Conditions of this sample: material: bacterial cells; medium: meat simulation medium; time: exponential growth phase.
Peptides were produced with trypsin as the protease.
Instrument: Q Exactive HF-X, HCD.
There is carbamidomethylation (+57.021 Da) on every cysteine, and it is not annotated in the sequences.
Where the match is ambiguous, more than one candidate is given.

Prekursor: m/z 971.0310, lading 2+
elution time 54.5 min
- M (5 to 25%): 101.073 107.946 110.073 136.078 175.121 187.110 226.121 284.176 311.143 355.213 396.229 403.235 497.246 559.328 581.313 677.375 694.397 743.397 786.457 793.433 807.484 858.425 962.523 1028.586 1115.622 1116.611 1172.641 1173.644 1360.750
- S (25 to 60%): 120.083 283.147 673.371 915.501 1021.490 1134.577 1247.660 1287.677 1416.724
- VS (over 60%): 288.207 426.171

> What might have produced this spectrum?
{"LGQGPQIIIYDASMVAHK": "99%"}

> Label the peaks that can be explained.
101.073: Imm-Q | 110.073: Imm-H | 136.078: Imm-Y | 284.176: y2 | 355.213: y3 | 396.229: int GPQI | 581.313: b6 | 677.375: b7-NH3 | 694.397: b7 | 743.397: y7 | 793.433: y14++ | 807.484: b8 | 858.425: y8 | 962.523: p-NH3++ | 1021.490: y9 | 1134.577: y10 | 1247.660: y11 | 1360.750: y12
Probably mixed in: FYDVENGSIEINGVDIR/2 at m/z 970.49, with 175.121: y1 | 288.207: y2 | 311.143: b2 | 403.235: y3 | 426.171: b3 | 559.328: y5 | 673.371: y6 | 786.457: y7 | 915.501: y8 | 1028.586: y9 | 1115.622: y10 | 1172.641: y11